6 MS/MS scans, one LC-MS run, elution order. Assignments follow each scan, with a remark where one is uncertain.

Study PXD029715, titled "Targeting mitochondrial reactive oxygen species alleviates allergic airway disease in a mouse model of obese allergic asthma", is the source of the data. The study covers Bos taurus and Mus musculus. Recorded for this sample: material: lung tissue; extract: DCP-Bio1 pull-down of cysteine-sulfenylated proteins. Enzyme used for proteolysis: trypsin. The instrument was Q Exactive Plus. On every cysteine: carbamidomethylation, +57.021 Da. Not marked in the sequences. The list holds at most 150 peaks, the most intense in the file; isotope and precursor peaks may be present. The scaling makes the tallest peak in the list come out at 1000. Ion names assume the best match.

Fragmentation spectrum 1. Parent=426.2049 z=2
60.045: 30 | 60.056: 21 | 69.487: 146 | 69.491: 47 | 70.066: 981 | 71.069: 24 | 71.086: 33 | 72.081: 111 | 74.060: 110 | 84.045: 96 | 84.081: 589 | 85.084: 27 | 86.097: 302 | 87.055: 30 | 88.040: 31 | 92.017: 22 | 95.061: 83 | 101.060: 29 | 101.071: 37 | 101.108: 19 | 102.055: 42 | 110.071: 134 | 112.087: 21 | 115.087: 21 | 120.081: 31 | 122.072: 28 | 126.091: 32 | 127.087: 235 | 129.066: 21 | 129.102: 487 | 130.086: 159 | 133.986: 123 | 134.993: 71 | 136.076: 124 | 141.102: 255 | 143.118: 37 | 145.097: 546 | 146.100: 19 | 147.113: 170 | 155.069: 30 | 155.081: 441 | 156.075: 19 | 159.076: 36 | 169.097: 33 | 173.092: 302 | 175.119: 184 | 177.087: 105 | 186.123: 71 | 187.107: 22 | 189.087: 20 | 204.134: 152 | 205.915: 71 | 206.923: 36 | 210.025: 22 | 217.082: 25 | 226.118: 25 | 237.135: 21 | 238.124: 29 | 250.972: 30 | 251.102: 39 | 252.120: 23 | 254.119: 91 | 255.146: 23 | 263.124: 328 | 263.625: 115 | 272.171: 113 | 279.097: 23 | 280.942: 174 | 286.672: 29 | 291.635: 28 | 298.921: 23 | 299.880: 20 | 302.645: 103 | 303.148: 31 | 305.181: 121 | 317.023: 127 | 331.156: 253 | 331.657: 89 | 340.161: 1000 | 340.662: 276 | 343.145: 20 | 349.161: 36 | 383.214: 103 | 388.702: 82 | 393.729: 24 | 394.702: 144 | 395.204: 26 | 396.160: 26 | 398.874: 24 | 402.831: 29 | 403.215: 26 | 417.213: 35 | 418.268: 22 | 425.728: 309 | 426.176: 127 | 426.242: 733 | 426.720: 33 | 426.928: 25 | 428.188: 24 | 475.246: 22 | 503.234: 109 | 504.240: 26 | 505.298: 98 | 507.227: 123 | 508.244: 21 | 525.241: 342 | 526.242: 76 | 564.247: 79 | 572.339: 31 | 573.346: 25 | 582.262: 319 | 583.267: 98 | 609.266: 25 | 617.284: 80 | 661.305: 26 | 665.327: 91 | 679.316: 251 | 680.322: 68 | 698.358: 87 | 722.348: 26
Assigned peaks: 177.09 y2, 428.19 y5, 525.24 y6, 263.12 y6++, 582.26 y7, 291.64 y7++, 679.32 y8, 340.16 y8++, 173.09 b2, 159.08 y2-H2O, 507.23 y6-H2O, 254.12 y6-H2O++, 564.25 y7-H2O, 661.31 y8-H2O, 331.16 y8-H2O++, 155.08 b2-H2O, 74.06 a1, 145.10 a2, 141.10 internal AP-CO, 169.10 internal AP, 226.12 internal APG, 349.16 internal PGGH, 503.23 internal PGPGGH, 70.07 immonium P, 110.07 immonium H, 71.07 immonium P 13C, 146.10 a2 13C, 263.63 y6++ 13C, 331.66 y8-H2O++ 13C, 340.66 y8++ 13C, 504.24 internal PGPGGH 13C, 526.24 y6 13C, 583.27 y7 13C, 680.32 y8 13C
ID: TAPGPGGHTG
Match confidence: 95%
Other candidates: none in contention
Calculated monoisotopic mass: 850.3933 Da; Matched intensity: 49%

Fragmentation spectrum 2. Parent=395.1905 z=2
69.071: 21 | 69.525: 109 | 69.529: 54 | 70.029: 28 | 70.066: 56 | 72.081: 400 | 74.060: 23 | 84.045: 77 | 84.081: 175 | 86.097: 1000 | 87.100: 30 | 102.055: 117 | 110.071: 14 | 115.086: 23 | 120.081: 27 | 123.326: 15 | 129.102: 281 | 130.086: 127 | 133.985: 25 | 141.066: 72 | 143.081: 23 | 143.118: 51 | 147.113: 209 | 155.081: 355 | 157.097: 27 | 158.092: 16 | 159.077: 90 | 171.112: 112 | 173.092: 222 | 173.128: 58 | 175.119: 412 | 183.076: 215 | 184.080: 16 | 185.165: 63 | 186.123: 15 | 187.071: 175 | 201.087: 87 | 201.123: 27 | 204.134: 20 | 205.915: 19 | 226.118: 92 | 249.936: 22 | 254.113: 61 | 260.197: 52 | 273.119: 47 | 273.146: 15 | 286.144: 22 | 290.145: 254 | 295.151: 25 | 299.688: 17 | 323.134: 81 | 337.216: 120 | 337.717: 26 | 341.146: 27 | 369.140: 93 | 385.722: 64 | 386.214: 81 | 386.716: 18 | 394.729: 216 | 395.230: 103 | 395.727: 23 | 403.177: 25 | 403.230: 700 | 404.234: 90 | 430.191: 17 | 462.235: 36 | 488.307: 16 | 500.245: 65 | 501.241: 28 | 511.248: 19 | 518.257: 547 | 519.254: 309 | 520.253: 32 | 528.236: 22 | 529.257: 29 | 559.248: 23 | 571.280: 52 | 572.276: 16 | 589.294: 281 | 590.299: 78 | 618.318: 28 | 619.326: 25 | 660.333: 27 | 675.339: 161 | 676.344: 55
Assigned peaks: 175.12 y1, 290.15 y2, 403.23 y3, 518.26 y4, 589.29 y5, 295.15 y5++, 660.33 y6, 201.09 b2, 158.09 y1-NH3, 273.12 y2-NH3, 500.25 y4-H2O, 571.28 y5-H2O, 286.14 y5-H2O++, 183.08 b2-H2O, 254.11 b3-H2O, 369.14 b4-H2O, 102.06 a1, 173.09 a2, 115.09 internal AA-CO, 143.08 internal AA, 159.08 internal AD-CO, 187.07 internal AD, 84.05 immonium E-H2O, 86.10 immonium L/I, 87.10 immonium L/I 13C, 184.08 b2-H2O 13C, 404.23 y3 13C, 590.30 y5 13C
ID: EAADLDR
Match confidence: 99%
Other candidates: none in contention
Calculated monoisotopic mass: 788.3664 Da; Matched intensity: 54%

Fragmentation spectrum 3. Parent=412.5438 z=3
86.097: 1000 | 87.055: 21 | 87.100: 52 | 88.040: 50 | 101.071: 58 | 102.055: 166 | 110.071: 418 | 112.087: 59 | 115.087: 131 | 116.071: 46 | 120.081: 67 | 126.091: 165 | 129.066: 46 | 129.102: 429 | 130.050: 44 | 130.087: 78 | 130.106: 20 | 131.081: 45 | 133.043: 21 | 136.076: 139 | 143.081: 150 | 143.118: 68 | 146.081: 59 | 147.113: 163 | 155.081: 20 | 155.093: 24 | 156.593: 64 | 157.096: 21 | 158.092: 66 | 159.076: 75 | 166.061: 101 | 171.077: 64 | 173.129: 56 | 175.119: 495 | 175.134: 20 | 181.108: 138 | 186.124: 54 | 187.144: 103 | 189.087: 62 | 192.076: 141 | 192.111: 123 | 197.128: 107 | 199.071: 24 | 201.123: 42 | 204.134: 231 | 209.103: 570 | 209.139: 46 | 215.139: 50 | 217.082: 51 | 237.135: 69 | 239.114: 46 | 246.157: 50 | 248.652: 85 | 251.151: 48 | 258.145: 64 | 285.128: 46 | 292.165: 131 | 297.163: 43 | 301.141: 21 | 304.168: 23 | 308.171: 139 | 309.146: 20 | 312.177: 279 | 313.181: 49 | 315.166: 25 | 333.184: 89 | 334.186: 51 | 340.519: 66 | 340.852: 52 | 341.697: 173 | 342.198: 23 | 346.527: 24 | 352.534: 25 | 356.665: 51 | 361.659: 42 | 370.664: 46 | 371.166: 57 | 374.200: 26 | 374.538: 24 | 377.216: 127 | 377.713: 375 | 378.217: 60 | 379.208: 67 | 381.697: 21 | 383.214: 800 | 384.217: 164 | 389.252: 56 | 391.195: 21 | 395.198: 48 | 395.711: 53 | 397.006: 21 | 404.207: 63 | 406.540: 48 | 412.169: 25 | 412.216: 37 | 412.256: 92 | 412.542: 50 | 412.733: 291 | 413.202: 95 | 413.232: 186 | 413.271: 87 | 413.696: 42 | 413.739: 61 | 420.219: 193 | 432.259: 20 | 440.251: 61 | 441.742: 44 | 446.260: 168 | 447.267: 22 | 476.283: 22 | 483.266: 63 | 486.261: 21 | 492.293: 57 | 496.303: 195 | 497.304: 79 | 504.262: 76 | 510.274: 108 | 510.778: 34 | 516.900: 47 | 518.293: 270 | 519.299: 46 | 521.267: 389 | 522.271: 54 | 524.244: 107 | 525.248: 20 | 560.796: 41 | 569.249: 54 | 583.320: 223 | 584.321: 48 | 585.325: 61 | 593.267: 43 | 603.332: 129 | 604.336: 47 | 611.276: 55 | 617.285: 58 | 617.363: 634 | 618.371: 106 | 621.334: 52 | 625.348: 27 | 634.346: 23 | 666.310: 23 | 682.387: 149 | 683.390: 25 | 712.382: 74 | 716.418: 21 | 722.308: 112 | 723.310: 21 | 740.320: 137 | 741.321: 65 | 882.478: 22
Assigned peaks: 175.12 y1, 312.18 y2, 156.59 y2++, 383.21 y3, 192.11 y3++, 496.30 y4, 248.65 y4++, 740.32 b6, 370.66 b6++, 158.09 y1-NH3, 361.66 b6-H2O++, 406.54 p-H2O+++, 412.54 p+++, 86.10 immonium L/I, 102.06 immonium E, 110.07 immonium H, 112.09 immonium R-NH3, 136.08 immonium Y, 87.10 immonium L/I 13C, 157.10 y2++ 13C, 313.18 y2 13C, 384.22 y3 13C, 497.30 y4 13C, 741.32 b6 13C
ID: AYEM[Oxidation]TKLAHR
Match confidence: 45%
Other candidates: another sequence or form (prob. 55%)

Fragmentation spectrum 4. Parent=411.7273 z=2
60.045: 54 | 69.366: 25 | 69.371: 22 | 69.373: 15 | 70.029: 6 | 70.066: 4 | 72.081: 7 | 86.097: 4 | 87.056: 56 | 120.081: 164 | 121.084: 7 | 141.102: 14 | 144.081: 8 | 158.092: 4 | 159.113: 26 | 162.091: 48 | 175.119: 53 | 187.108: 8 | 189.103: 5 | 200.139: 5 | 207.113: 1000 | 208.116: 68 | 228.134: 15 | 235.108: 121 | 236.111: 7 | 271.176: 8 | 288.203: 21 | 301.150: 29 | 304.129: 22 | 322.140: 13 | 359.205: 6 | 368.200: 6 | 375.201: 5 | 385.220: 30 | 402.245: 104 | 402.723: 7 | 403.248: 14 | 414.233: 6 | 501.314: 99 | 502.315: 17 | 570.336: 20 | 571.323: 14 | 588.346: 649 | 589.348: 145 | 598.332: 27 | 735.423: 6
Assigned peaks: 175.12 y1, 288.20 y2, 402.25 y3, 501.31 y4, 588.35 y5, 235.11 b2, 322.14 b3, 158.09 y1-NH3, 271.18 y2-NH3, 385.22 y3-NH3, 570.34 y5-H2O, 571.32 y5-NH3, 359.21 y6-H2O++, 304.13 b3-H2O, 60.05 a1, 207.11 a2, 402.72 p-H2O++, 159.11 internal SV-CO, 187.11 internal SV, 200.14 internal NL-CO, 228.13 internal NL, 301.15 internal SVN, 414.23 internal SVNL, 72.08 immonium V, 86.10 immonium L/I, 87.06 immonium N, 120.08 immonium F, 121.08 immonium F 13C, 208.12 a2 13C, 236.11 b2 13C, 403.25 y3 13C, 502.32 y4 13C, 589.35 y5 13C
ID: SFSVNLR
Match confidence: 99%
Other candidates: none in contention
Calculated monoisotopic mass: 821.4396 Da; Matched intensity: 94%

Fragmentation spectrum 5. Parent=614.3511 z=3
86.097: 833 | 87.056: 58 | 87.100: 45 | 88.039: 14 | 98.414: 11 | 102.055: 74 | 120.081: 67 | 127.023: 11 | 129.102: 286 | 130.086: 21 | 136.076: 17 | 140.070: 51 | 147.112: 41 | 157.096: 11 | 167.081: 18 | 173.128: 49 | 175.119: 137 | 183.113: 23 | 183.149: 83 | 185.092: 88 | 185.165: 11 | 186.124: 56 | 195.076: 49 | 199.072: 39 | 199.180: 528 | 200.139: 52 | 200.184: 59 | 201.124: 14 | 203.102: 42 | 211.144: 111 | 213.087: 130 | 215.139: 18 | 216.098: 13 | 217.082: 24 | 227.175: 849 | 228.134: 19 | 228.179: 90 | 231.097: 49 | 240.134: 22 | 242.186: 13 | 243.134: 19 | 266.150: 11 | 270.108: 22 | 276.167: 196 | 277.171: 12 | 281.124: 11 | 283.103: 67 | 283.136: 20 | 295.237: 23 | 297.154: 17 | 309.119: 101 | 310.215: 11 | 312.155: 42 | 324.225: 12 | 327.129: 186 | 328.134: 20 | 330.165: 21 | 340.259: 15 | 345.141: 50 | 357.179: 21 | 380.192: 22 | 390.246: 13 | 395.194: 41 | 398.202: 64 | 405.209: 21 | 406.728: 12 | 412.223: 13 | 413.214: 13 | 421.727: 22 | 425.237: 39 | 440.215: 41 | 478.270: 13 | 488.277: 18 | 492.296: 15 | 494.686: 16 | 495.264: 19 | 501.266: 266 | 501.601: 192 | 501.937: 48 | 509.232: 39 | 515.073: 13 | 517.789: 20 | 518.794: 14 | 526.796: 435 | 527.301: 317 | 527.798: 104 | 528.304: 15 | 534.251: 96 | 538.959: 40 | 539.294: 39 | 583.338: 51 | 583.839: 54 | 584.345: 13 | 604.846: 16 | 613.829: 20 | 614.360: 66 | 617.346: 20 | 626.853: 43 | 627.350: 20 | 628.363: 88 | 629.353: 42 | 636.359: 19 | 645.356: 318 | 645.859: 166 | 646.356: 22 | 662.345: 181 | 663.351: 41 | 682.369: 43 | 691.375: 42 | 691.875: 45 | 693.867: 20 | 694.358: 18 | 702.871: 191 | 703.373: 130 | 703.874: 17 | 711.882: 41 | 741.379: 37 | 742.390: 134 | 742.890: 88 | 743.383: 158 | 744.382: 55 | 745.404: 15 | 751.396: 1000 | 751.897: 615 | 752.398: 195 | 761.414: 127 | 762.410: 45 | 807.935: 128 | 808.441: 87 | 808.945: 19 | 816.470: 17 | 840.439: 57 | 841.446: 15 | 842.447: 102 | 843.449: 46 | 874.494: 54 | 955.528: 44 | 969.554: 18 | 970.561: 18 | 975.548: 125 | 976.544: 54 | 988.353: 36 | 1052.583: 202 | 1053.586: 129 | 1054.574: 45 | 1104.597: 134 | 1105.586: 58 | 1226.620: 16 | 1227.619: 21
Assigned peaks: 175.12 y1, 276.17 y2, 405.21 y3, 534.25 y4, 662.35 y5, 761.41 y6, 874.49 y7, 975.55 y8, 488.28 y8++, 1104.60 y9, 645.36 y11++, 702.87 y12++, 751.40 y13++, 501.27 y13+++, 807.94 y14++, 538.96 y14+++, 227.18 b2, 340.26 b3, 693.87 y12-H2O++, 694.36 y12-NH3++, 742.39 y13-H2O++, 425.24 b8-NH3++, 199.18 a2, 183.15 internal IP-CO, 185.09 internal PD-CO, 186.12 internal GK, 211.14 internal IP, 213.09 internal PD, 215.14 internal TL, 270.11 internal PDG, 398.20 internal PDGK, 86.10 immonium L/I, 88.04 immonium D, 102.06 immonium E, 87.10 immonium L/I 13C, 200.18 a2 13C, 228.18 b2 13C, 277.17 y2 13C, 501.60 y13+++ 13C, 501.94 y13+++ 13C2, 539.29 y14+++ 13C, 645.86 y11++ 13C, 646.36 y11++ 13C2, 663.35 y5 13C, 703.37 y12++ 13C, 703.87 y12++ 13C2, 742.89 y13-H2O++ 13C, 751.90 y13++ 13C, 752.40 y13++ 13C2, 762.41 y6 13C, 808.44 y14++ 13C, 808.95 y14++ 13C2, 976.54 y8 13C
ID: LLIPDGKETLVKEETR
Match confidence: 99%
Other candidates: none in contention
Calculated monoisotopic mass: 1840.0306 Da; Matched intensity: 64%
Probably co-isolated: ETNLESLPLVDTHSKR/3 at m/z 613.66, with 231.10 b2, 345.14 b3, 390.25 y3, 527.30 y4, 743.38 y6, 842.45 y7, 955.53 y8, 1052.58 y9

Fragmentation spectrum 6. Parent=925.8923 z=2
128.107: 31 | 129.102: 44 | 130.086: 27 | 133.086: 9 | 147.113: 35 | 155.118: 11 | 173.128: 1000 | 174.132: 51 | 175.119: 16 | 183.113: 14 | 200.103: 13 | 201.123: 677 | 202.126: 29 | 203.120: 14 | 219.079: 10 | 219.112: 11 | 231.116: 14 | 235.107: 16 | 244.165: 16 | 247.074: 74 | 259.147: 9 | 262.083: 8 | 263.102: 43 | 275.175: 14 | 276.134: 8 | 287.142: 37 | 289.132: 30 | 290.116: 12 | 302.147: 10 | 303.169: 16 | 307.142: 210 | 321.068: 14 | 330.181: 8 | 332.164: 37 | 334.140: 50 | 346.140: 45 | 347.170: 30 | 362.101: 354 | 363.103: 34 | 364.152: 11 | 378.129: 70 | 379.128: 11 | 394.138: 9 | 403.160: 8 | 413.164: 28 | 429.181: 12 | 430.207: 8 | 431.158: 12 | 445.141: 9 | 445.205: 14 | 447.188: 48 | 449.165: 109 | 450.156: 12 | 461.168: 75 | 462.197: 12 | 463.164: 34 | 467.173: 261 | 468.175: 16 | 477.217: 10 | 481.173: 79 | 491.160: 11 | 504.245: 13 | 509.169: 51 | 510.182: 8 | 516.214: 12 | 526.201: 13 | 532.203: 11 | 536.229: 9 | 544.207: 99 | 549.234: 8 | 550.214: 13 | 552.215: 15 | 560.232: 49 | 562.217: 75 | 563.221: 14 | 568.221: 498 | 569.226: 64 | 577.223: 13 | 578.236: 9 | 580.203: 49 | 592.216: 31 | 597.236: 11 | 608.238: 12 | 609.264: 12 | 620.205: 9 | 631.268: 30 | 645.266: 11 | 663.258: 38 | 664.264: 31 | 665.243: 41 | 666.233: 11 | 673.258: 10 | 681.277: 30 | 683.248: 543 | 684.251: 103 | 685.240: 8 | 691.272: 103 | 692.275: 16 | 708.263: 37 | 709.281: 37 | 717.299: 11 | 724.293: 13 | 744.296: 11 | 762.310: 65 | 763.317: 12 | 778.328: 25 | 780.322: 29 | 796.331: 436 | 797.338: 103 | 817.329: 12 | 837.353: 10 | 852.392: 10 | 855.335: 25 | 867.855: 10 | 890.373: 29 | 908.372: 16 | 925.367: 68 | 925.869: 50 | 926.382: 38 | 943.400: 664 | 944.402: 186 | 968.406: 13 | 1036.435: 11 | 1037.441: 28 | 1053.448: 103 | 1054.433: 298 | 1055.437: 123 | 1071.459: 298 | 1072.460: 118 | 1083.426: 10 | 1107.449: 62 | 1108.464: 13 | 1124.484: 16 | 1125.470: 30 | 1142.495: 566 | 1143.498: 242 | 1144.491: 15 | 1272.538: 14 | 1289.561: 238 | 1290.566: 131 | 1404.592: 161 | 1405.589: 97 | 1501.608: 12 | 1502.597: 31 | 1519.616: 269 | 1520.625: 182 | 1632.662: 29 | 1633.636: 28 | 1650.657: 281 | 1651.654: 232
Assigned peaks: 147.11 y1, 307.14 y2, 467.17 y3, 568.22 y4, 683.25 y5, 796.33 y6, 943.40 y7, 1071.46 y8, 536.23 y8++, 1142.50 y9, 1289.56 y10, 1404.59 y11, 1519.62 y12, 1650.66 y13, 201.12 b2, 332.16 b3, 447.19 b4, 562.22 b5, 709.28 b6, 780.32 b7, 908.37 b8, 129.10 y1-H2O, 130.09 y1-NH3, 289.13 y2-H2O, 290.12 y2-NH3, 449.17 y3-H2O, 550.21 y4-H2O, 665.24 y5-H2O, 778.33 y6-H2O, 1053.45 y8-H2O, 1054.43 y8-NH3, 1124.48 y9-H2O, 1125.47 y9-NH3, 1272.54 y10-NH3, 1501.61 y12-H2O, 1502.60 y12-NH3, 1633.64 y13-NH3, 183.11 b2-H2O, 429.18 b4-H2O, 544.21 b5-H2O, 691.27 b6-H2O, 762.31 b7-H2O, 890.37 b8-H2O, 1037.44 b9-H2O, 173.13 a2, 200.10 internal AQ, 203.12 internal VM-CO, 219.08 internal MD-CO, 219.11 internal FA, 231.12 internal VM, 235.11 internal DF-CO, 247.07 internal MD, 262.08 internal TC, 263.10 internal DF, 276.13 internal QF, 321.07 internal CC, 334.14 internal DFA, 346.14 internal VMD, 347.17 internal FAQ, 362.10 internal MDD, 378.13 internal DDF, 461.17 internal VMDD, 462.20 internal DFAQ, 504.25 internal QFLD, 509.17 internal MDDF, 174.13 a2 13C, 202.13 b2 13C, 363.10 internal MDD 13C, 468.18 y3 13C, 563.22 b5 13C, 569.23 y4 13C, 684.25 y5 13C, 692.28 b6-H2O 13C, 763.32 b7-H2O 13C, 797.34 y6 13C, 944.40 y7 13C, 1055.44 y8-NH3 13C, 1072.46 y8 13C, 1143.50 y9 13C, 1290.57 y10 13C, 1405.59 y11 13C, 1520.63 y12 13C, 1651.65 y13 13C
ID: TVMDDFAQFLDTCCK
Match confidence: 99%
Other candidates: none in contention
Calculated monoisotopic mass: 1849.7685 Da; Matched intensity: 89%